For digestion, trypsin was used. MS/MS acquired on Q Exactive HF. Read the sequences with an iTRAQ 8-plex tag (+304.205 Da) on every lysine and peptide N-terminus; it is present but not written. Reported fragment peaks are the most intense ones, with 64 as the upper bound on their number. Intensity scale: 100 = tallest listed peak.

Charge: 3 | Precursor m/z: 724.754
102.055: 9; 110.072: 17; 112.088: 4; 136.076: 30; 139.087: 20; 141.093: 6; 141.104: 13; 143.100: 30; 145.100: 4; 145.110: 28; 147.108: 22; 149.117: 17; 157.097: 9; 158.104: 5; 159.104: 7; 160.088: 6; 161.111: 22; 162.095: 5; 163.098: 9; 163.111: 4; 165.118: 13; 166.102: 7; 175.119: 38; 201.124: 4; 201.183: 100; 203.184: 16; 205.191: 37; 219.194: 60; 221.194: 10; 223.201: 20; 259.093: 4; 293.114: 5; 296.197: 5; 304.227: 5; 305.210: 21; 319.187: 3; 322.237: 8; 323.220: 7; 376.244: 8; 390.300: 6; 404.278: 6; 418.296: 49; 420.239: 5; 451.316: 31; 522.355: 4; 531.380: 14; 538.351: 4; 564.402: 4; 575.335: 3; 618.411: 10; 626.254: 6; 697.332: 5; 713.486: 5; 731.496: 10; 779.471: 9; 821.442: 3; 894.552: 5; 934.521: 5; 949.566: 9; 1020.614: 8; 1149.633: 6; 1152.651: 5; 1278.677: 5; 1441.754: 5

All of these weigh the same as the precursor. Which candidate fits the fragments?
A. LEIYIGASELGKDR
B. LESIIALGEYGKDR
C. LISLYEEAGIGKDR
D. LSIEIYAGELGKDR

C fits best. b and y ions matched: 3 for A, 3 for B, 15 for C and 6 for D.

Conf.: 99%
Identified fragments:
418.296 b1
175.119 y1
136.076 Y immonium
305.210 cleaved tag
531.380 b2
618.411 b3
731.496 b4
102.055 E immonium
779.471 y4
949.566 y6
1020.614 y7
1149.633 y8
390.300 a1
1278.677 y9
1152.651 b7
894.552 b5
713.486 b4-H2O
1441.754 y10
112.088 R-NH3 immonium
575.335 y8^2
821.442 y12^2